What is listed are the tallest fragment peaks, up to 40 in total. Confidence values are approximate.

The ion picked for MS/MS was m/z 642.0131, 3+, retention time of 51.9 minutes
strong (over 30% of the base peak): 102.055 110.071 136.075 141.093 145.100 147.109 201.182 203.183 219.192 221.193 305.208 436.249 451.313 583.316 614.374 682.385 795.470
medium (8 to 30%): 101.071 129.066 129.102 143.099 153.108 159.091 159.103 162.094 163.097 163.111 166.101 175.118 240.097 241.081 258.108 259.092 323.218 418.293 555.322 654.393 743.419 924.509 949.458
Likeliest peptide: [iTRAQ8plex]-MFVLEQEEYK[iTRAQ8plex]
Confidence in the match: 99%
Molecular formula: C74[13C]14H138N18[15N]2O25S | Monoisotopic mass: 1923.0273 Da | Matched intensity: 47% | Backbone bonds with an ion: 8 of 9 | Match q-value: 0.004 | Termini: one end was not made by the enzyme
Peaks accounted for:
mz,ion
451.31,y(1)
614.37,y(2)
743.42,y(3)
436.25,b(1)
583.32,b(2)
682.39,b(3)
795.47,b(4)
924.51,b(5)
555.32,a(2)
654.39,a(3)
101.07,immonium Q
102.06,immonium E
136.08,immonium Y
305.21,cleaved tag

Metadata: Biological source: Trichinella pseudospiralis. ES proteins digested enzymatically, labelled with iTRAQ (113/117 USA, 114/118 AUS, 115/119 RUS), pooled and fractionated; LC-MS/MS on Q Exactive. Sample conditions: material: excretory-secretory products of muscle larvae; time: muscle larva stage; isolates mixed: USA, Australia, Russia (2 channels each). The protease here was trypsin. Run on Q Exactive.